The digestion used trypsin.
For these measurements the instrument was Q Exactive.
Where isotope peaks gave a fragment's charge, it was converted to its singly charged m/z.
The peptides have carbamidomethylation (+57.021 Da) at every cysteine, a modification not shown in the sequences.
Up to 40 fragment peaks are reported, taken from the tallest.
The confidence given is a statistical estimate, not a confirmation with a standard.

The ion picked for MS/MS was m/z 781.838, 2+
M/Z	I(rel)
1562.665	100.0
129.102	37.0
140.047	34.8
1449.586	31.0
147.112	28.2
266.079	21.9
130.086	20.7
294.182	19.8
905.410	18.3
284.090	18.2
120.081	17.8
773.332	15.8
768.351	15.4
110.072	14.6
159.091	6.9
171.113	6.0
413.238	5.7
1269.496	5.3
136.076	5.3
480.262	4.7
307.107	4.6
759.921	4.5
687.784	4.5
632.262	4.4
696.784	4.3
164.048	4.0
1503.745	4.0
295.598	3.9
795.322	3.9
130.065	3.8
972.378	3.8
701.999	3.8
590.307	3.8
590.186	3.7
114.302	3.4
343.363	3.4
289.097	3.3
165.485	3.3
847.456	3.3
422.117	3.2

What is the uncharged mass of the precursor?
First m/z − 1.00728, then × 2: 1561.661 Da.

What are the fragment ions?
immonium H 110.072
immonium F 120.081
y1-H2O 129.102
y1-NH3 130.086
y1 147.112
immonium W 159.091
b2 171.113
int CQ 289.097
y2 294.182
y3 480.262
y4-H2O 590.307
y9²⁺ 632.262
y10-H2O²⁺ 687.784
y10²⁺ 696.784
y5 768.351
precursor-NH3²⁺ 773.332
b7 795.322
y6 905.410
b10 1269.496
y11 1449.586
precursor 1562.665

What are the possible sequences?
LGEDNEHCQWFK (99%)

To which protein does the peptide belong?
Cytochrome c oxidase subunit (NEMVEDRAFT_v1g236414, A7RJL7), residues 43 to 54.

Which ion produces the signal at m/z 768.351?
Identity of m/z 768.351: y5 - the last 5 residues (CQWFK), charge 1+.

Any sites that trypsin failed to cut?
Missed sites: 0.

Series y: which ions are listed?
y1, y2, y3, y5, y6, y9, y10 and y11.